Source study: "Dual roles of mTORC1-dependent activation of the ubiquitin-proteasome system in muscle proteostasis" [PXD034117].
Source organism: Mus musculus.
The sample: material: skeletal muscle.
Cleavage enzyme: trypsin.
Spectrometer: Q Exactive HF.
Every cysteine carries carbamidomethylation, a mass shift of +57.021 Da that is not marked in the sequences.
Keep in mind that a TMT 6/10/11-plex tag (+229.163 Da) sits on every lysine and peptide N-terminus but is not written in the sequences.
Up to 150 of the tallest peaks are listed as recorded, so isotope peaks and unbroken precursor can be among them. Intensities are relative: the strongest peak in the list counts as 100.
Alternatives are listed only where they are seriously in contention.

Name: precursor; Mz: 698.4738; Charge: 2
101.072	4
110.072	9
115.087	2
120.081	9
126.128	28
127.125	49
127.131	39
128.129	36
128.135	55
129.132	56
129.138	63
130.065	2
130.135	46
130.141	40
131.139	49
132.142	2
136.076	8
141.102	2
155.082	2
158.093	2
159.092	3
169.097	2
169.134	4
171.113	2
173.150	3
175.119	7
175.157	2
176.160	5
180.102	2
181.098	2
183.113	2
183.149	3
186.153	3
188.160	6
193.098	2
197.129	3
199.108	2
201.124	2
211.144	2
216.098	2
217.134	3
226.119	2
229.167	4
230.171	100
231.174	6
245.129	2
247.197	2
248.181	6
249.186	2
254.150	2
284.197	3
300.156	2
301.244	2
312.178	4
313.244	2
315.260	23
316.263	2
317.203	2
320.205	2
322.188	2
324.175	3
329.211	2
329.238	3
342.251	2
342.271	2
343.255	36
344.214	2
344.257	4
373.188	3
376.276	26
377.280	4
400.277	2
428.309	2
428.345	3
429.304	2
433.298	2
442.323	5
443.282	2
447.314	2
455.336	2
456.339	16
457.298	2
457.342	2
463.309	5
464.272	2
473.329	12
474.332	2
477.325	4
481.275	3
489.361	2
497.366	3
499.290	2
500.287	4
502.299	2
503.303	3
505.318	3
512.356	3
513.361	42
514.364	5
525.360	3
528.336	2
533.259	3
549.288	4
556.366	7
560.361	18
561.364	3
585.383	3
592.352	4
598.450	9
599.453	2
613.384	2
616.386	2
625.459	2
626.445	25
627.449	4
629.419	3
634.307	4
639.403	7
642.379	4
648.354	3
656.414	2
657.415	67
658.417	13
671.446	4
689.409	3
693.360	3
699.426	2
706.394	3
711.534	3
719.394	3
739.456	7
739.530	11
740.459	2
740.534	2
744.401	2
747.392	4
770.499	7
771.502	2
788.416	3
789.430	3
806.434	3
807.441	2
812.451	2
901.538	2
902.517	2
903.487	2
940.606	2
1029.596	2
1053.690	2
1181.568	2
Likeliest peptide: ILGILPPSK
Est. probability: 0.99
Molecular formula: C61[13C]8H120N12[15N]2O15; Calculated mass: 1394.9267 Da; Precursor error: +4.6 ppm; Share of listed intensity explained: 75%; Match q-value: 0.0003; Order not fixed by the main ion series: none
Assigned peaks:
ion	m/z
y1	376.276
y2	463.309
y3	560.361
y4	657.415
y4++	329.211
y5	770.499
y7	940.606
y8	1053.690
b1	343.255
b2	456.339
b3	513.361
b4	626.445
b5	739.530
y4-H2O	639.403
y4-H2O++	320.205
a1	315.260
a2	428.345
a4	598.450
a5	711.534
internal LG	171.113
internal LP-CO	183.149
internal LP	211.144
internal LGI	284.197
cleaved tag	230.171
tag reporter	126.128
tag reporter	127.125
tag reporter	127.131
tag reporter	128.129
tag reporter	128.135
tag reporter	129.132
tag reporter	129.138
tag reporter	130.135
tag reporter	130.141
tag reporter	131.139
tag reporter 13C	132.142
cleaved tag 13C	231.174
a1 13C	316.263
b1 13C	344.257
y1 13C	377.280
b2 13C	457.342
b3 13C	514.364
y3 13C	561.364
a4 13C	599.453
b4 13C	627.449
y4 13C	658.417
b5 13C	740.534
y5 13C	771.502